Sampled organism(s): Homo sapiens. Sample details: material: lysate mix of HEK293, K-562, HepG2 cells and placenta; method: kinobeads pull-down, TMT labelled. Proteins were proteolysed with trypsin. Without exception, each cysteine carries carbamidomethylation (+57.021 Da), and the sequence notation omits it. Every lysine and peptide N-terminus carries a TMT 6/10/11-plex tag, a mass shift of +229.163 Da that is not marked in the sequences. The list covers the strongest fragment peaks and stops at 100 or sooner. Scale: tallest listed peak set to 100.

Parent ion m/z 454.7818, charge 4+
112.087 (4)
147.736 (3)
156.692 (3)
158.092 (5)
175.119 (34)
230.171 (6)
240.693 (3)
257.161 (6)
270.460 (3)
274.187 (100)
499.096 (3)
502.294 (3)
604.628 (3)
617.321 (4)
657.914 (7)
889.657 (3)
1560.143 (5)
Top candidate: RKLETLDLDVR
Certainty: fairly confident
Calculated monoisotopic mass: 1815.0984 Da
Bonds covered: 4 of 10
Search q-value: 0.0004
From protein: Cyclin-T2 (CCNT2, O60583)
Marked peaks: y2+ at 274.187 | y1+ at 175.119 | b7++ at 657.914 | cleaved tag at 230.171 | y2-NH3+ at 257.161 | y1-NH3+ at 158.092 | y5+ at 617.321 | imm R-NH3 at 112.087 | y4+ at 502.294